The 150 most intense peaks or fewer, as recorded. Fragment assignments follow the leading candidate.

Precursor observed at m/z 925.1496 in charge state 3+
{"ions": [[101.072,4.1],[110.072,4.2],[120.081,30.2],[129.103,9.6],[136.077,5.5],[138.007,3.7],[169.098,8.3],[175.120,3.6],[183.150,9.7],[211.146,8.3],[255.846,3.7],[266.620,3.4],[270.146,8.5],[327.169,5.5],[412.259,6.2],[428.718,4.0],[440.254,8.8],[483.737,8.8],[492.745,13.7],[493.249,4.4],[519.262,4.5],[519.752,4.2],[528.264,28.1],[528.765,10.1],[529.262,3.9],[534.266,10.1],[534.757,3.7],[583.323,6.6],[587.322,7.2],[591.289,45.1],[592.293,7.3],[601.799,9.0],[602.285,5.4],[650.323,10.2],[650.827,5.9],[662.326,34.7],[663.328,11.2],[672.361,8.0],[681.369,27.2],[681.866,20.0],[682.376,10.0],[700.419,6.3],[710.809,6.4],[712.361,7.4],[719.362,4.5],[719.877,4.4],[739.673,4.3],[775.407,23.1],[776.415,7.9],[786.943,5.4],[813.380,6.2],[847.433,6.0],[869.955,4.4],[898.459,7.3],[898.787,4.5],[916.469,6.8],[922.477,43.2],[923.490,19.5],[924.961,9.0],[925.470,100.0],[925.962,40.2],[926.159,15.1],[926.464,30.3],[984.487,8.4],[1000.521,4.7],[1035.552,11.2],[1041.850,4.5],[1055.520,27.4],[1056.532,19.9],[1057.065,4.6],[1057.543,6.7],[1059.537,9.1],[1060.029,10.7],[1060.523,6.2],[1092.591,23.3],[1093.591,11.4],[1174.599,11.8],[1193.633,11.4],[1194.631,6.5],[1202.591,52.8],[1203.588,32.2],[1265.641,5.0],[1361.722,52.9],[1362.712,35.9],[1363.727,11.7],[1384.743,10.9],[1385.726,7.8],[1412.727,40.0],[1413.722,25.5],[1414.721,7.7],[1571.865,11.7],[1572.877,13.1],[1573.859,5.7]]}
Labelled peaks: y1 +R at 175.12, y5 at 534.27, y6 +G at 591.29, y7 +A at 662.33, y8 +L at 775.41, y9 +F at 922.48, y10 +I at 1035.55, y11 +G at 1092.59, y12 +T at 1193.63, y14 +PA at 1361.72, y14 2+ at 681.37, y16 +PL at 1571.87, b5 at 583.32, b6 +E at 712.36, b8 2+ +GS at 428.72, b9 +Q at 984.49, b9 2+ at 492.75, b10 +A at 1055.52, b10 2+ at 528.26, b11 +F at 1202.59, b11 2+ at 601.80, b12 2+ +P at 650.32, b13 +L at 1412.73, b17 2+ at 869.96, y14-H2O 2+ at 672.36, b9-H2O 2+ at 483.74, b10-H2O 2+ at 519.26, b10-NH3 2+ at 519.75, a11 at 1174.60, int PA at 169.10, int PL-CO at 183.15, int PL at 211.15, int PAT at 270.15, int PATG at 327.17, int PATGI at 440.25, int PATGIF at 587.32, imm. Q at 101.07, imm. F at 120.08, b9 2+ isotope at 493.25, b10 2+ isotope at 528.77, b10 2+ 2nd isotope at 529.26, y6 isotope at 592.29, b12 2+ isotope at 650.83, y7 isotope at 663.33, y14 2+ isotope at 681.87, y8 isotope at 776.42, b10 isotope at 1056.53, b10 2nd isotope at 1057.54, y11 isotope at 1093.59, y12 isotope at 1194.63, b11 isotope at 1203.59, b13 isotope at 1413.72, b13 2nd isotope at 1414.72, y16 isotope at 1572.88
Interpretation: TRPDLEGSQAFPLPATGIFLAGGTNSR
Est. probability: 99%
Modified residues: none | Mass error: +2.7 ppm | Intensity explained: 65% | Protein match: Probable molybdenum cofactor guanylyltransferase (mobA, A0A8S0XW06) | Species: Acididesulfobacillus acetoxydans | Stretches of unproven order: T1-L5, G7-S8, P14-A15, G23-S26

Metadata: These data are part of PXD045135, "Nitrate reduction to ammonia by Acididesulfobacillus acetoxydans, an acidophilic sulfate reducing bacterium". The material is from Acididesulfobacillus acetoxydans. Sample details: strain: DSM 29876; material: cells; medium: anoxic basal medium with glycerol and yeast extract; time: mid-exponential phase; treatment: sulfate as electron acceptor (20 mM sulfate). Protein digestion was performed with trypsin. The mass spectrometer used was Orbitrap Exploris 480, with HCD as the fragmentation method.